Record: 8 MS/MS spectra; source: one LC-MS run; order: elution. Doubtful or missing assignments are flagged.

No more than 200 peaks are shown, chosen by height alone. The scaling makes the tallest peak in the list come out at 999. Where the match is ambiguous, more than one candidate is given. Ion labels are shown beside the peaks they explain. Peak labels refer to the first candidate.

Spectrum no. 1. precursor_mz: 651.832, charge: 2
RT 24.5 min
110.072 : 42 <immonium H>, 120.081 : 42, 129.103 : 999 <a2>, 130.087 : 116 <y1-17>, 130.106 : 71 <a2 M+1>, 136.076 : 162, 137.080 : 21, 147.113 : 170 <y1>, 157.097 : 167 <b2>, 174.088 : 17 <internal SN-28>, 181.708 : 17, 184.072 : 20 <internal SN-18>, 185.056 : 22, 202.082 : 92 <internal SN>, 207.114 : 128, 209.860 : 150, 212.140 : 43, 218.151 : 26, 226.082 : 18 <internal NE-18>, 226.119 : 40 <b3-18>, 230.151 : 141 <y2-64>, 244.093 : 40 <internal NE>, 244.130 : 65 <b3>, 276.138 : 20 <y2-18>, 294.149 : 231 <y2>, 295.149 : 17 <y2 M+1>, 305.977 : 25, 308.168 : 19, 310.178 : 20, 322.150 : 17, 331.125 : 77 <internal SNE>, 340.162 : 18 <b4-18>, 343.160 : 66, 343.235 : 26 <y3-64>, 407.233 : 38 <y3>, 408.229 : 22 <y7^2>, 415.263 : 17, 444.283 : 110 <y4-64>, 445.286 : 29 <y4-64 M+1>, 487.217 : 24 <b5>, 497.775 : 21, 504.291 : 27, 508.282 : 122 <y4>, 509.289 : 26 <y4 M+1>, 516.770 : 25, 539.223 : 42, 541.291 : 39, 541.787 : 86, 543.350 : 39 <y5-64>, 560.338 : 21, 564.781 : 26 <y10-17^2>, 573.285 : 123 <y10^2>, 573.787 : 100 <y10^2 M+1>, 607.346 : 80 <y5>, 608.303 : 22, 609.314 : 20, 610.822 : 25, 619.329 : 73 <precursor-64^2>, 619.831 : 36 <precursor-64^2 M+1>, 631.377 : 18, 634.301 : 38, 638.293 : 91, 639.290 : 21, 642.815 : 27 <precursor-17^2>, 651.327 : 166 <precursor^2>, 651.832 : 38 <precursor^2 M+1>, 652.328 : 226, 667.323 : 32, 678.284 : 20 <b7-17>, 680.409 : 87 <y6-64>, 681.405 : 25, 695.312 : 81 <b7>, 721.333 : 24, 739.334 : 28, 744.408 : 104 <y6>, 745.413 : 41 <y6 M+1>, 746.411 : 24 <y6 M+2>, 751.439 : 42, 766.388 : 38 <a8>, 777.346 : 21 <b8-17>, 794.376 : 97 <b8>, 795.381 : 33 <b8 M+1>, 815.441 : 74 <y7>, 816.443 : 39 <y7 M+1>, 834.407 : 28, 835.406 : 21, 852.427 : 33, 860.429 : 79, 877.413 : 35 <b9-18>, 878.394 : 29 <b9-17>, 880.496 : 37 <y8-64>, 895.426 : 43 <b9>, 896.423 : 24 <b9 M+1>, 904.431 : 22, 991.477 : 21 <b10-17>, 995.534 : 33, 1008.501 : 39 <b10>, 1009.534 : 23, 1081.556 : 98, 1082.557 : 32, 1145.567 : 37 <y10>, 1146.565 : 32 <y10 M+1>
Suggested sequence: GVSNEAHVTIM[+15.9949]K with an M+1 precursor, very high
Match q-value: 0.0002 | From protein: Carbon monoxide dehydrogenase (cooS1, Q189R4) | Order not shown by the fragments: G1-V2, N4-E5

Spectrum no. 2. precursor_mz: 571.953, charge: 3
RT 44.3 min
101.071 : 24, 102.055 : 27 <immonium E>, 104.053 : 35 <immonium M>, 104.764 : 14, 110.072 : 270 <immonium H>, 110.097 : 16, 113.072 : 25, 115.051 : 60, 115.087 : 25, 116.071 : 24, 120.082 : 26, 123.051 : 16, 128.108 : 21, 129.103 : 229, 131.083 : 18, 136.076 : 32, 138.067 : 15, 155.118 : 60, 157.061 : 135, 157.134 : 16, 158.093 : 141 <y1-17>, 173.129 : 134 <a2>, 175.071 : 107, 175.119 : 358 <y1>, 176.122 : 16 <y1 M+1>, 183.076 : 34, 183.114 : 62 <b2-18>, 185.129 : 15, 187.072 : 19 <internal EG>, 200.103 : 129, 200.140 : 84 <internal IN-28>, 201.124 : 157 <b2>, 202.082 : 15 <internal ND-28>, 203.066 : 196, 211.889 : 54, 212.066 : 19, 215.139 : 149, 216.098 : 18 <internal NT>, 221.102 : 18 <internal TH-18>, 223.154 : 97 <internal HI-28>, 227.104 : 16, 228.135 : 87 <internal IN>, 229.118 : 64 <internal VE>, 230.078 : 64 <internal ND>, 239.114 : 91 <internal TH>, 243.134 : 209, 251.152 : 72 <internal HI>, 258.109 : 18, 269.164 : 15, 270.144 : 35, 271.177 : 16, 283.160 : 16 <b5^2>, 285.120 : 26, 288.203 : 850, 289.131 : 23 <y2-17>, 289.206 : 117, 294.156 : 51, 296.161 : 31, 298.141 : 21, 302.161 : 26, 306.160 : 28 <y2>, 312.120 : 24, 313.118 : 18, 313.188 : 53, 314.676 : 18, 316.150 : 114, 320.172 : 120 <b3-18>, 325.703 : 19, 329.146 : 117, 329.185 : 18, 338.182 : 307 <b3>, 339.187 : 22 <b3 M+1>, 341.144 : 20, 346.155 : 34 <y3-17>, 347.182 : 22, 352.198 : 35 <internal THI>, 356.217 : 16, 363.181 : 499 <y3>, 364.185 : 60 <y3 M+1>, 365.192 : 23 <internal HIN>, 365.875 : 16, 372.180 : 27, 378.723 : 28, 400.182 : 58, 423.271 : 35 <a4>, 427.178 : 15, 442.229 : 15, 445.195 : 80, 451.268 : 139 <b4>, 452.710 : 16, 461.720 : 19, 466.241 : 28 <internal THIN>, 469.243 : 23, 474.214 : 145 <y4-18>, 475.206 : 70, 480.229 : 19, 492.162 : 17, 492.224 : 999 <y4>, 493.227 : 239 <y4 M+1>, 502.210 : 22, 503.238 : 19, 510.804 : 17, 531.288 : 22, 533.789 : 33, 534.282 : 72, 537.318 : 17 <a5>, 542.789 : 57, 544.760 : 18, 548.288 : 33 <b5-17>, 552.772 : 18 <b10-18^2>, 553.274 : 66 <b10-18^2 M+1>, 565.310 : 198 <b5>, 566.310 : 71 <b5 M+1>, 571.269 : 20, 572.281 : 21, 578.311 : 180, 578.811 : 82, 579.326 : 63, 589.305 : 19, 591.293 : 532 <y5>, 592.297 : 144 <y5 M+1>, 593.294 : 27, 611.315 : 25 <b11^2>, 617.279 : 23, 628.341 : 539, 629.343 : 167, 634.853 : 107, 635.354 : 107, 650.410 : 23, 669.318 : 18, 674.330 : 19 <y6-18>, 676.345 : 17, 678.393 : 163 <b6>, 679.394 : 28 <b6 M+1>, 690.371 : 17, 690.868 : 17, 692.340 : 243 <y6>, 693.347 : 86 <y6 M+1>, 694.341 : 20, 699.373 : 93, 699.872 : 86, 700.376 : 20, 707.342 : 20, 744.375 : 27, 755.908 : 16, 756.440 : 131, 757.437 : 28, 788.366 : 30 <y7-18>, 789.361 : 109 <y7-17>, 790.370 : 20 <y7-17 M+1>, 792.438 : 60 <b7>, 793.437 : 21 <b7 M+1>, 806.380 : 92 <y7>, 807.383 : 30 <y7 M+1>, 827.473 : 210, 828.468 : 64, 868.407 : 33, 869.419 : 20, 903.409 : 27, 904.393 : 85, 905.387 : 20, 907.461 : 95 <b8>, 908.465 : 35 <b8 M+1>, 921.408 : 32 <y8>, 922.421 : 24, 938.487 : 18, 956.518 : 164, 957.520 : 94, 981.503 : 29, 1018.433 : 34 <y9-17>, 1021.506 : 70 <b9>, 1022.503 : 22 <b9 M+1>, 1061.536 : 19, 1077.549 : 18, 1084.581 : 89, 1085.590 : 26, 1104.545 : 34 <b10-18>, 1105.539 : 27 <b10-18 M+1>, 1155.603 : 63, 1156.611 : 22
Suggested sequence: VTHINLNDNTVEGMR with an M+1 precursor, very high
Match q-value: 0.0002 | From protein: Carbamoyl phosphate synthase small chain (carA, Q181J1) | Order not shown by the fragments: V1-T2

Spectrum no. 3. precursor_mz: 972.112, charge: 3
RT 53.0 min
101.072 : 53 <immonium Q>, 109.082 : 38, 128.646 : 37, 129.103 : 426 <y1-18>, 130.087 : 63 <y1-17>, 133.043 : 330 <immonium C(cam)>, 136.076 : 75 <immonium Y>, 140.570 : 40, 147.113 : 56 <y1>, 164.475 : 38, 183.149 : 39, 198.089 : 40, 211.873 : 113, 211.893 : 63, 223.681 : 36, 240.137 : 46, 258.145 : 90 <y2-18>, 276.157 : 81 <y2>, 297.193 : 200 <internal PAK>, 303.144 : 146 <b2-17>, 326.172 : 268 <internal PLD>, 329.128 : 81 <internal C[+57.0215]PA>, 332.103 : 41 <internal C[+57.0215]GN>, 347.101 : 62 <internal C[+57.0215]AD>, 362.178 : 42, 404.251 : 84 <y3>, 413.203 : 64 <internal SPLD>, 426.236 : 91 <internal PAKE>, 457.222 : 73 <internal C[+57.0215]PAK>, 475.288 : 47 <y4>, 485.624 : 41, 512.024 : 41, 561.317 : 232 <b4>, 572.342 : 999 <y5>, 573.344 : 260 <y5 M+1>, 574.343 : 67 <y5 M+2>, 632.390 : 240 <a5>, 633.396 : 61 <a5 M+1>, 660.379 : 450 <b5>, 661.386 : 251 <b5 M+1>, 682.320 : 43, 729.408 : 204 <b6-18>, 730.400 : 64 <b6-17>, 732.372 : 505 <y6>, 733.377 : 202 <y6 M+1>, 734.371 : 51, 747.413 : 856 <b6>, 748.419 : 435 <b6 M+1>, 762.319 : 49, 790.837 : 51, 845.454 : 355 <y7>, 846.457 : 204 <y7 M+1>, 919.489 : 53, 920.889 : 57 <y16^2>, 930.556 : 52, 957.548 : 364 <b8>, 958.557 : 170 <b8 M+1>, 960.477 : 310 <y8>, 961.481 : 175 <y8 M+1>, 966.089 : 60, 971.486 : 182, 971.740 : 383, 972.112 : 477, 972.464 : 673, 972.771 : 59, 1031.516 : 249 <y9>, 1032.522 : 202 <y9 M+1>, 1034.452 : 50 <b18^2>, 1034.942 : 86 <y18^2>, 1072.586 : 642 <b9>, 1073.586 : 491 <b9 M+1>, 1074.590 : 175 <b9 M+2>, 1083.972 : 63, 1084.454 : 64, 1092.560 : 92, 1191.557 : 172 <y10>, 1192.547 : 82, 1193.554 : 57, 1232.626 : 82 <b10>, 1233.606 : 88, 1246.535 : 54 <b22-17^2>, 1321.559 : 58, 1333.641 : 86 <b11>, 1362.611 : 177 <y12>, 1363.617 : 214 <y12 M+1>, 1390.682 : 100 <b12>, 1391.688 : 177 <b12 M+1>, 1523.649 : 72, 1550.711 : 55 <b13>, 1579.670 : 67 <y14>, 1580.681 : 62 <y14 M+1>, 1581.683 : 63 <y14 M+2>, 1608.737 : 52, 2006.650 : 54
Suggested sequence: YRIQVSPLDC[+57.0215]TGC[+57.0215]GNC[+57.0215]ADIC[+57.0215]PAKEK with an M+2 precursor, very high
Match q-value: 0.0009 | From protein: Pyruvate:ferredoxin oxidoreductase (pfo, Q183B6) | Order not shown by the fragments: Y1-Q4, G14-N15

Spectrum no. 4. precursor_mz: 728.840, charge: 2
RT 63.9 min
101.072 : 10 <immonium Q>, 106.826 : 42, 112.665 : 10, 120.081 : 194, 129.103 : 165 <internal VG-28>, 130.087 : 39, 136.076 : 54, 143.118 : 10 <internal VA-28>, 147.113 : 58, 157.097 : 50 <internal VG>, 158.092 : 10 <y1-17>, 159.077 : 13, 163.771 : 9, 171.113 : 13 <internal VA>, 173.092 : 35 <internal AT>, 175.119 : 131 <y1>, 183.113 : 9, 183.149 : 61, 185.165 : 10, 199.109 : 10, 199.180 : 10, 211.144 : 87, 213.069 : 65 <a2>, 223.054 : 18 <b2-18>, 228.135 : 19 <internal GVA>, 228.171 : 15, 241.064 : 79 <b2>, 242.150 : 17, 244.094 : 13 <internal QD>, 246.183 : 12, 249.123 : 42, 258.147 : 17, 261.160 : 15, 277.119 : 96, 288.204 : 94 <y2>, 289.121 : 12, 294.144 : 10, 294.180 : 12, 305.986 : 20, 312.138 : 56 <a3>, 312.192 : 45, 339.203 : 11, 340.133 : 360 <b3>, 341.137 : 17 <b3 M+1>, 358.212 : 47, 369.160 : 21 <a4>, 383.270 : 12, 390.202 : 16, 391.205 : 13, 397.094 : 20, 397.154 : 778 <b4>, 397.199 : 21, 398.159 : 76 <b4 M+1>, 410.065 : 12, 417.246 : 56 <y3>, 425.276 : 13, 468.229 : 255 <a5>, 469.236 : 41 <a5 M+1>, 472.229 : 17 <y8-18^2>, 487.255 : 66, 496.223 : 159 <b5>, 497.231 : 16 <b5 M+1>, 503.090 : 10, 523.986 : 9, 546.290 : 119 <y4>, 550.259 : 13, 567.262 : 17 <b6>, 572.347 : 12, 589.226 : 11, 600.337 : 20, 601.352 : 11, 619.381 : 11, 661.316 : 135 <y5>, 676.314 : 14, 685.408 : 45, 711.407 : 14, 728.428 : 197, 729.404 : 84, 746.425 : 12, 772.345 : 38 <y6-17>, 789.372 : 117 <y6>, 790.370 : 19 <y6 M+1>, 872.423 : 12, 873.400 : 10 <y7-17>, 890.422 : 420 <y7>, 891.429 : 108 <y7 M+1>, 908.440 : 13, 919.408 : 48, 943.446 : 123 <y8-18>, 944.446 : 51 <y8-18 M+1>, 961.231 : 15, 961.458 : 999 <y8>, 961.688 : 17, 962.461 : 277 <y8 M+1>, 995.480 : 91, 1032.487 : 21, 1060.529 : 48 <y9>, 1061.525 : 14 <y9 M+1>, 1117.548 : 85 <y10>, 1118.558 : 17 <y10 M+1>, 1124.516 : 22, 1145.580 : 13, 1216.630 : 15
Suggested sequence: C[+39.9949]PVGVATQDEELR, moderate

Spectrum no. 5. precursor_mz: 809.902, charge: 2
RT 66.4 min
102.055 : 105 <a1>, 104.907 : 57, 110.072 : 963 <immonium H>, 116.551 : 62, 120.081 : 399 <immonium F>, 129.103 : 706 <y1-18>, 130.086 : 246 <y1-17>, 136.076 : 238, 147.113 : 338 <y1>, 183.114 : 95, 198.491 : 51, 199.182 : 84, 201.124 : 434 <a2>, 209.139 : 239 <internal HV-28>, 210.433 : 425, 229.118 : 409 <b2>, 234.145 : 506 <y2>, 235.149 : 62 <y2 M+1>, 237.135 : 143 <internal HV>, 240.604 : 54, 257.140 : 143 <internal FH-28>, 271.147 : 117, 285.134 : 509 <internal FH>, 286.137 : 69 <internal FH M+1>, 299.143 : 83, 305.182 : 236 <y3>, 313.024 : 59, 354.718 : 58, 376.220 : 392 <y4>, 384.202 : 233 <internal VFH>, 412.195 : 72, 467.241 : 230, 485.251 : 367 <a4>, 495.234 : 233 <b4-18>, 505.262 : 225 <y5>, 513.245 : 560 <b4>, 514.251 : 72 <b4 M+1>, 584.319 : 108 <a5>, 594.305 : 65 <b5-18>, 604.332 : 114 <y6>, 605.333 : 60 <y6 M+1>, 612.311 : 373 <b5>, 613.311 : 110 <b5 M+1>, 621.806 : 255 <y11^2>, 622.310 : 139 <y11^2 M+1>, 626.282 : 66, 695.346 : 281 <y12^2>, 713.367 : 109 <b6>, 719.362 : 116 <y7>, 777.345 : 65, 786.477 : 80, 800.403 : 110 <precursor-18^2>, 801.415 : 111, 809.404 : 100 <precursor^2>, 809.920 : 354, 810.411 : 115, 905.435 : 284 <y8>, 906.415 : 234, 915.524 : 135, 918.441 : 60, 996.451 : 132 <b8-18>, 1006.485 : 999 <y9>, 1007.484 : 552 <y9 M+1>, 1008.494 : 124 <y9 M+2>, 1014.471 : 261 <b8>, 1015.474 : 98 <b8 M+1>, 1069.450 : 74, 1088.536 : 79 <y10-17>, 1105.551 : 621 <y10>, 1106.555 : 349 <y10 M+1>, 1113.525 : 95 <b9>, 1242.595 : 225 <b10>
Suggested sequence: EVFHVTWDVEAASK with an M+1 precursor, very high
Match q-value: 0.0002 | From protein: Glutamine--fructose-6-phosphate aminotransferase [isomerizing] (glmS, Q18CK9) | Order not shown by the fragments: E1-V2

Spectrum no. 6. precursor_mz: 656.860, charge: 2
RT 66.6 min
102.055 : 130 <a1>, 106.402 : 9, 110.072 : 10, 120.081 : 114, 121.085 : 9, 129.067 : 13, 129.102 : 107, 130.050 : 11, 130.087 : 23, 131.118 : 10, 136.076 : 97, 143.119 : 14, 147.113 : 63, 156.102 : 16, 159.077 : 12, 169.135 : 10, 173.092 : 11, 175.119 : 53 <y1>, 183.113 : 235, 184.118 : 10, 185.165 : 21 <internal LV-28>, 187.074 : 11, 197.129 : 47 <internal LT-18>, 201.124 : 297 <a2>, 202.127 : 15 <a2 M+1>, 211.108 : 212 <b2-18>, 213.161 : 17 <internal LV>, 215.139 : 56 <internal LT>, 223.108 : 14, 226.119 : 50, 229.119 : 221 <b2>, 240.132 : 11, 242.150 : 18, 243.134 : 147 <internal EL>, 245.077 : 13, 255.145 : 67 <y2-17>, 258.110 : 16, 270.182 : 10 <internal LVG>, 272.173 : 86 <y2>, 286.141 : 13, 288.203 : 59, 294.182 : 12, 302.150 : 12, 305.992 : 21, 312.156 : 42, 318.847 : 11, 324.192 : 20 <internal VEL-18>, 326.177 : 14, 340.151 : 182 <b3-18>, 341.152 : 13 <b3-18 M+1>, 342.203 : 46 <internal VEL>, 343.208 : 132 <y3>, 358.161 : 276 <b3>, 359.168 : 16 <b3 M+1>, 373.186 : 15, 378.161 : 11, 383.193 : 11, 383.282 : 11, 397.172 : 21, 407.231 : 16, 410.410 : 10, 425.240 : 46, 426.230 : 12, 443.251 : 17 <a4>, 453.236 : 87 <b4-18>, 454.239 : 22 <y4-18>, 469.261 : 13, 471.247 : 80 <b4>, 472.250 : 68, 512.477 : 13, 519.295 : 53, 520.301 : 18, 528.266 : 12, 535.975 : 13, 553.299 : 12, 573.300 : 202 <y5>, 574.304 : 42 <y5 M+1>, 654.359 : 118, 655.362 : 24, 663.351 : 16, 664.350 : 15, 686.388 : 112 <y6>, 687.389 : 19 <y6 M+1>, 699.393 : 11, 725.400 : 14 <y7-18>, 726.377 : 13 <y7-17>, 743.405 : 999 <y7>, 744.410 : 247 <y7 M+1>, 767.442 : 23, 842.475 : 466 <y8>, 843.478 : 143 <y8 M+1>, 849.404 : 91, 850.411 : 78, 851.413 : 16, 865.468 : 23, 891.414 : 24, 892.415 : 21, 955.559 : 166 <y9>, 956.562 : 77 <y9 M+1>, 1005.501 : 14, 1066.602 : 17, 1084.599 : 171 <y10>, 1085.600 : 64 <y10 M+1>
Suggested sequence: EVELVGLTEAPR, very high
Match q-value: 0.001 | From protein: Elongation factor Tu (tuf1, Q18CE4) | Order not shown by the fragments: E1-V2, T8-E9

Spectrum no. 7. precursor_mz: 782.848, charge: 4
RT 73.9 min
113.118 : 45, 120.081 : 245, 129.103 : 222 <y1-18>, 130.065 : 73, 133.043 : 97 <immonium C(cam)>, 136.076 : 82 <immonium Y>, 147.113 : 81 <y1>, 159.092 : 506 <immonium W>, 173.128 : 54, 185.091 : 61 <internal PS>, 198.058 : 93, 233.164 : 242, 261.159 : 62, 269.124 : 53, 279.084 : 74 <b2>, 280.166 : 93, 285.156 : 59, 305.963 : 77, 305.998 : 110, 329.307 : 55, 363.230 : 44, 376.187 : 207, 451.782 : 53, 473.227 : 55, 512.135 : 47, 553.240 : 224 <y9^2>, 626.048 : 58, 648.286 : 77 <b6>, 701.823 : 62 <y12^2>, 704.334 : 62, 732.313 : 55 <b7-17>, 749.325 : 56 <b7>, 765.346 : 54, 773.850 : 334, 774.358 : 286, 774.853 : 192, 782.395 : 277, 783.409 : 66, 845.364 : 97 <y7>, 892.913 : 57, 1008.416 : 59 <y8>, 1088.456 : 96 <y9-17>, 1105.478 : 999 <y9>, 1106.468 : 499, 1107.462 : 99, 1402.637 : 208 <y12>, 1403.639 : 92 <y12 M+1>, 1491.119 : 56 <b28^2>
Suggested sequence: MM[+15.9949]IANATGC[+57.0215]SSIWGASAPSIPYTC[+57.0215]NHEGK with an M+1 precursor, low; alternatively M[+15.9949]MIANATGC[+57.0215]SSIWGASAPSIPYTC[+57.0215]NHEGK with an M+1 precursor, low
Positional isomers that this scan does not fully resolve.
From protein: Pyruvate:ferredoxin oxidoreductase (pfo, Q183B6)

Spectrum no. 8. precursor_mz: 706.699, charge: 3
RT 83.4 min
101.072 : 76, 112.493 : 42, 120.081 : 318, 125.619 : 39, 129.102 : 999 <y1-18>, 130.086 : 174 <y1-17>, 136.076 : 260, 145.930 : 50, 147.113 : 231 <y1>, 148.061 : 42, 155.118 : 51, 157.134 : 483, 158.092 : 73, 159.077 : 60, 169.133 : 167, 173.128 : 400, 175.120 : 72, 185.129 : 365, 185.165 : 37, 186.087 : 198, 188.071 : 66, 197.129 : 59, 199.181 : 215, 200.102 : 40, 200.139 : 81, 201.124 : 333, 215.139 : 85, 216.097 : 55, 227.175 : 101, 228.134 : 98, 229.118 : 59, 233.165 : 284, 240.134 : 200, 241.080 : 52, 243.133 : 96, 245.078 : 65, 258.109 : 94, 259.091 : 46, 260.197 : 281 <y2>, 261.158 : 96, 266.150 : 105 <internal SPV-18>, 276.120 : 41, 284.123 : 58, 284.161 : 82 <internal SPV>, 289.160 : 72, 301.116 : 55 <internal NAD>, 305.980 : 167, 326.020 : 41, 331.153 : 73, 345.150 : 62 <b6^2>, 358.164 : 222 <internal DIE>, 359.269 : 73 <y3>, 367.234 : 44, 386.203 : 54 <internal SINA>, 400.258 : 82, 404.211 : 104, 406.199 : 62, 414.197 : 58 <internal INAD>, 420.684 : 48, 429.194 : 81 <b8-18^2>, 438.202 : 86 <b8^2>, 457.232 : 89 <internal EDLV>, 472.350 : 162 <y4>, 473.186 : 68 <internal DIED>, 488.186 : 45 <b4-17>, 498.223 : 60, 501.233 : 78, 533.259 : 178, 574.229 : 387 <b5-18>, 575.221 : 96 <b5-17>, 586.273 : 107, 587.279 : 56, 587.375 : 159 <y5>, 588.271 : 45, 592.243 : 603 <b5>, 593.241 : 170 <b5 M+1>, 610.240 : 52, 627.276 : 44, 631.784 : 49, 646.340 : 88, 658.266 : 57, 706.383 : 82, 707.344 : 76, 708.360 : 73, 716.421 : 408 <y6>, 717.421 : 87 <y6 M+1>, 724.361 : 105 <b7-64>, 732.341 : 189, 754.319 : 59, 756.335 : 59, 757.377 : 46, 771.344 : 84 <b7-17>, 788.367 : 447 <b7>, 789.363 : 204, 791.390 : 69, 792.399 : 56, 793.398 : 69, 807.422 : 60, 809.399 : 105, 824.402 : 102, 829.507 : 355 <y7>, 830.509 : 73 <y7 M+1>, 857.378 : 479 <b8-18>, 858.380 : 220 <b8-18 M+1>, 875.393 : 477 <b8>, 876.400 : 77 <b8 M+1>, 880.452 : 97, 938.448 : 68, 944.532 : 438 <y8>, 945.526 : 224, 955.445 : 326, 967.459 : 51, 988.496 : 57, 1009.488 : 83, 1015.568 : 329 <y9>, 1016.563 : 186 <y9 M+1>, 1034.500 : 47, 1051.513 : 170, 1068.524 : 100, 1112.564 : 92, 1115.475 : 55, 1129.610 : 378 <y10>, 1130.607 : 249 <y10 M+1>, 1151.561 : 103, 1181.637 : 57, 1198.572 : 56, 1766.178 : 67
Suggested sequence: KM[+15.9949]DNSPVSINADIEDLVIK with an M+1 precursor, very high
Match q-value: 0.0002 | From protein: CBS domain-containing protein (CD630_13560, Q18BL8) | Order not shown by the fragments: K1-S5

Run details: Sample organism: Clostridioides difficile 630. enzyme=trypsin. Fragment spectra were generated by HCD and measured on Q Exactive HF.